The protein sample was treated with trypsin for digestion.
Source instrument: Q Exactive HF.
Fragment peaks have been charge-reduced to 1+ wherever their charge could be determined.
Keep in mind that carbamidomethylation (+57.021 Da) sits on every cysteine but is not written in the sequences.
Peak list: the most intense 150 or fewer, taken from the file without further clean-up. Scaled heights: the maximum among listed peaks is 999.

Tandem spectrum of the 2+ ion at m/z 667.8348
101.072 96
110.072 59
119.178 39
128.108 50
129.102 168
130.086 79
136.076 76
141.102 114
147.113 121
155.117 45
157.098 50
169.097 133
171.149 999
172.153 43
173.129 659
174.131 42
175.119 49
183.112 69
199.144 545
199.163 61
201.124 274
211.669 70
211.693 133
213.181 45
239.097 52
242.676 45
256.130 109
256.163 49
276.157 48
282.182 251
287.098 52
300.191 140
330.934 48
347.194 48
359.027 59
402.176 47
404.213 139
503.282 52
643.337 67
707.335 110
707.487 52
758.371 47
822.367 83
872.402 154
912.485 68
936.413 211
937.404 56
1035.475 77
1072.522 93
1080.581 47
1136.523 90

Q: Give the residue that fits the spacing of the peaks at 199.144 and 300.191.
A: The separation is 101.047, consistent with threonine (T) at residue mass 101.048.

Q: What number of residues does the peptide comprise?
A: 13 residues long.

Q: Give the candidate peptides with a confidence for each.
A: VVTVNDGM[Oxidation]VGAEK
P(correct): 0.99
Alternative assignments: n/a

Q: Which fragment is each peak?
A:
mz,ion
129.102,y1-H2O
130.086,y1-NH3
147.113,y1
157.098,internal-VG
171.149,a2
172.153,a2 M+1
173.129,internal-VT-CO
174.131,internal-VT-CO M+1
183.112,internal-VT-H2O
199.144,b2
201.124,internal-VT
276.157,y2
282.182,b3-H2O
287.098,internal-NDG
300.191,b3
347.194,y3
404.213,y4
503.282,y5
643.337,y7-CH4SO
707.335,y7
758.371,y8-CH4SO
822.367,y8
936.413,y9
1035.475,y10
1072.522,y11-CH4SO
1136.523,y11

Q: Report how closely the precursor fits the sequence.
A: Theory gives m/z 667.8347; the error is then +0.2 ppm.

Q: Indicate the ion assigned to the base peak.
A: The ion a2 gives the peak at m/z 171.149; it corresponds to the first 2 residues (VV), charge 1+, minus CO.

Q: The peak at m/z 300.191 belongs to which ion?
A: m/z 300.191: b3, the first 3 residues (VVT), charge 1+.